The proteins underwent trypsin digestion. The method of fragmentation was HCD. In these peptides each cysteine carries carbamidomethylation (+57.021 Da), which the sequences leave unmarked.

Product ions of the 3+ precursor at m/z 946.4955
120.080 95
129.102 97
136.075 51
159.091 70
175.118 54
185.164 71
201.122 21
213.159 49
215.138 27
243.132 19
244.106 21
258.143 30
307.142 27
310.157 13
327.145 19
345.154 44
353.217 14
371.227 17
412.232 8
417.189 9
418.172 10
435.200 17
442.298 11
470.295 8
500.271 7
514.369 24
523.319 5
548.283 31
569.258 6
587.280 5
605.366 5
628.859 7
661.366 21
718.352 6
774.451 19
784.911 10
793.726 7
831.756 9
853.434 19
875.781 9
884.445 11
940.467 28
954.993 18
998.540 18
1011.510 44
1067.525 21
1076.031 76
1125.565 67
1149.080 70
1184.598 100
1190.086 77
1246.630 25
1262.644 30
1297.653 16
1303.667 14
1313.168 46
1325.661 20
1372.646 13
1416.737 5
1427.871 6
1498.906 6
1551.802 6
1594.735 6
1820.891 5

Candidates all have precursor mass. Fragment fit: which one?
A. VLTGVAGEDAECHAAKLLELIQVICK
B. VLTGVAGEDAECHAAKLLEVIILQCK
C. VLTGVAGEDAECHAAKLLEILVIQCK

Answer: B, VLTGVAGEDAECHAAKLLEVIILQCK. Number of matched b and y ions: 11 for A, 15 for B and 13 for C.

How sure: 0.99
Ions assigned:
- y(21)++, 1184.60
- y(1)-H2O, 129.10
- a(2), 185.16
- y(20)++, 1149.08
- b(2), 213.16
- y(24)++, 1313.17
- y(4), 548.28
- internal-TGV, 258.14
- y(23)++, 1262.64
- y(2), 307.14
- y(5), 661.37
- y(6), 774.45
- y(17)++, 998.54
- b(4), 371.23
- y(3), 435.20
- b(4)-H2O, 353.22
- a(5), 442.30
- y(3)-NH3, 418.17
- y(3)-H2O, 417.19
- y(24)+++, 875.78
- b(5), 470.30
- y(12), 1427.87
- y(13), 1498.91
- b(6)-H2O, 523.32